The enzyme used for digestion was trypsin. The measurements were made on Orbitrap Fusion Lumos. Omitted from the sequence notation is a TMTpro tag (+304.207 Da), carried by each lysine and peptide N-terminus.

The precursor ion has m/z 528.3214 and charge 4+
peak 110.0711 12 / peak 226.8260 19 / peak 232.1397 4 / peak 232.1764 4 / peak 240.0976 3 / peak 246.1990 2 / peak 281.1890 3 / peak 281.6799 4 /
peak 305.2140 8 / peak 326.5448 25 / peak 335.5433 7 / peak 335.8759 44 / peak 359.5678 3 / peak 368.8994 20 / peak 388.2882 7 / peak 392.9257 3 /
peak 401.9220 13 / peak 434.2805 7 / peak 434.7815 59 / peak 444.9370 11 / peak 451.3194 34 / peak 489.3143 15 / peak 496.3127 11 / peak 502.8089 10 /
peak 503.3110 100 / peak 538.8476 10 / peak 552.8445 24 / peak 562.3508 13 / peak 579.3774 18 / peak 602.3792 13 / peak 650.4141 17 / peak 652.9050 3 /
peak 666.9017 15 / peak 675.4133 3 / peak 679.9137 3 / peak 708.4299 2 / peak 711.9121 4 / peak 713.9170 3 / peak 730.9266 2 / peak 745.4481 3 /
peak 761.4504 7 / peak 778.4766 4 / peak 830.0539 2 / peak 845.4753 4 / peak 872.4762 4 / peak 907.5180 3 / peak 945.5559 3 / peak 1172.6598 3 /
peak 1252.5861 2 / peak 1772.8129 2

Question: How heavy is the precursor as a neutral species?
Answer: Computed: 2109.256 Da. Method: (m/z − 1.00728) × 4.

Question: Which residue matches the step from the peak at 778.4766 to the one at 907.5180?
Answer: gap=129.0414; residue=glutamate (E); residue mass=129.0426

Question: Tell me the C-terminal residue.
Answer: Residue: lysine (K).

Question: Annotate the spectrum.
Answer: y(1) +K at 451.3194; y(2) +Q at 579.3774; y(3) +A at 650.4141; y(4) +Q at 778.4766; y(5) +E at 907.5180; b(2) 2+ +MK at 434.7815; b(3) 2+ +H at 503.3110; b(3) 3+ at 335.8759; b(4) 2+ +V at 552.8445; b(4) 3+ at 368.8994; b(5) 2+ +V at 602.3792; b(5) 3+ at 401.9220; b(6) 2+ +E at 666.9017; b(6) 3+ at 444.9370; b(7) 2+ +Q at 730.9266; y(2)-NH3 at 562.3508; y(2)-NH3 2+ at 281.6799; y(4)-NH3 at 761.4504; imm H at 110.0711; whole tag at 305.2140

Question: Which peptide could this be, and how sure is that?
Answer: MKHVVEQAQK
Confidence in the match: very strong, 99%

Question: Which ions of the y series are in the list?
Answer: y1, y2, y3, y4 and y5.

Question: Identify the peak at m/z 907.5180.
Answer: m/z 907.5180: y(5), the last 5 residues (EQAQK), charge 1+.

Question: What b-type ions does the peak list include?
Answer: b2, b3, b4, b5, b6 and b7.

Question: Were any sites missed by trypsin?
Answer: After K2; 1 in total.